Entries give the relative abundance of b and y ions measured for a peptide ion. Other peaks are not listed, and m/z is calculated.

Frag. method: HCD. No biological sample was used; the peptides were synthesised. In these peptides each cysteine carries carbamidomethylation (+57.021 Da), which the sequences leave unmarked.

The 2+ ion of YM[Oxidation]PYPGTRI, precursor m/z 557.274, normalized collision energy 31
272.166 2 y5 2+
311.106 15 b2
402.224 2 y7 2+
475.742 2 y8 2+
543.325 25 y5
706.388 3 y6
803.441 100 y7

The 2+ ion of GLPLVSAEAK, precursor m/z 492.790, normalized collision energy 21
171.113 3 b2
407.737 100 y8 2+
505.262 2 y5
604.330 4 y6
717.414 2 y7
814.467 8 y8

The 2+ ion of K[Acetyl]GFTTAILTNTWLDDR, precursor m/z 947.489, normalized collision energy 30
175.119 19 y1
228.134 33 b2
290.146 31 y2
375.203 54 b3
405.173 14 y3
476.250 12 b4
518.257 16 y4
577.298 3 b5
648.335 9 b6
704.336 13 y5
761.419 10 b7
805.384 13 y6
874.503 4 b8
919.427 27 y7
975.551 1 b9
1020.474 67 y8
1133.559 100 y9
1246.643 58 y10
1317.680 42 y11
1418.727 33 y12
1519.775 23 y13
1666.844 5 y14
1723.865 3 y15

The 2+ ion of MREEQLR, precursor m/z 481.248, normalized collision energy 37
175.119 100 y1
288.149 12 b2
288.203 22 y2
415.728 15 y6 2+
416.262 21 y3
417.191 7 b3
545.304 23 y4
546.234 33 b4
787.377 25 b6

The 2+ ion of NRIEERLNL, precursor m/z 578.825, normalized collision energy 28
246.145 12 y2
271.151 18 b2
399.714 24 b6 2+
456.257 6 b7 2+
513.278 100 b4
515.330 29 y4
521.804 12 y8 2+
642.321 24 b5
644.373 65 y5
773.415 24 y6
886.499 47 y7